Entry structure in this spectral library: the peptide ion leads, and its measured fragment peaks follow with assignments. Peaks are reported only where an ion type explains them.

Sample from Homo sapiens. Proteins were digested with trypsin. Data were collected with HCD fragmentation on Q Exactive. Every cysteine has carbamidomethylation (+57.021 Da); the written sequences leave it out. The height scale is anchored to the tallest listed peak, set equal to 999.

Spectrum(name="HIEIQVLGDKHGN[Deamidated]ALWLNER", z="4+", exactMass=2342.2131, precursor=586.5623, data={101.07: (270, "Imm-Q"), 110.07: (600, "Imm-H"), 159.09: (562, "Imm-W"), 175.12: (252, "y(1)"), 223.16: (504, "a(2)"), 243.13: (66, "internal IE"), 251.15: (535, "b(2)"), 304.16: (105, "y(2)"), 310.11: (67, "internal HGN[Deamidated]"), 311.17: (203, "b(5)^2+"), 350.67: (91, "y(5)-NH3^2+"), 362.18: (316, "b(3)-H2O"), 371.19: (78, "internal EIQ"), 380.19: (392, "b(3)"), 401.18: (101, "y(3)-NH3"), 418.20: (563, "y(3)"), 438.21: (74, "internal GDKH"), 465.28: (101, "a(4)"), 481.59: (66, "b(13)^3+"), 493.28: (719, "b(4)"), 531.29: (999, "y(4)"), 605.80: (312, "y(10)^2+"), 621.33: (932, "b(5)"), 669.85: (140, "y(11)^2+"), 692.41: (83, "a(6)"), 703.38: (61, "b(6)-NH3"), 717.37: (908, "y(5)"), 720.40: (540, "b(6)"), 755.87: (355, "y(13)^2+"), 757.39: (150, "b(14)^2+"), 812.41: (369, "y(14)^2+"), 830.45: (227, "y(6)"), 861.95: (157, "y(15)^2+"), 901.49: (609, "y(7)"), 1016.51: (136, "y(8)"), 1073.54: (472, "y(9)"), 1210.60: (184, "y(10)")})
ID confidence: very high

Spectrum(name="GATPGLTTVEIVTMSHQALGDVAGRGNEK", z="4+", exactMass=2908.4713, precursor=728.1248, data={101.07: (183, "a(2)"), 110.07: (307, "Imm-H"), 129.07: (224, "b(2)"), 129.10: (241, "y(1)-H2O"), 130.09: (152, "y(1)-NH3"), 147.11: (176, "y(1)"), 155.08: (759, "internal PG"), 173.13: (228, "internal TV-CO"), 201.12: (271, "internal TV"), 215.14: (154, "internal LT"), 229.12: (157, "internal VE"), 230.11: (400, "b(3)"), 268.17: (431, "internal PGL"), 369.21: (156, "internal TPGL"), 415.73: (290, "y(8)^2+"), 431.21: (152, "internal TTVE"), 657.84: (143, "y(13)^2+"), 660.34: (276, "y(6)"), 670.85: (246, "y(26)^4+"), 671.10: (401, "y(26)^4+ isotope"), 671.35: (247, "y(26)^4+ 2nd isotope"), 726.37: (282, "y(14)^2+"), 731.38: (312, "y(7)"), 769.89: (400, "y(15)^2+"), 830.45: (296, "y(8)"), 835.41: (269, "y(16)^2+"), 877.42: (146, "y(17)-NH3^2+"), 885.93: (999, "y(17)^2+"), 894.12: (139, "y(26)^3+"), 909.47: (173, "b(10)-H2O"), 926.47: (179, "y(18)-H2O^2+"), 935.47: (744, "y(18)^2+"), 992.01: (493, "y(19)^2+"), 1002.49: (481, "y(10)"), 1047.52: (178, "y(20)-H2O^2+"), 1056.53: (837, "y(20)^2+"), 1106.06: (361, "y(21)^2+"), 1115.58: (240, "y(11)"), 1156.59: (282, "y(22)^2+"), 1186.61: (331, "y(12)"), 1207.10: (155, "y(23)^2+"), 1314.69: (211, "y(13)")})
ID confidence: very high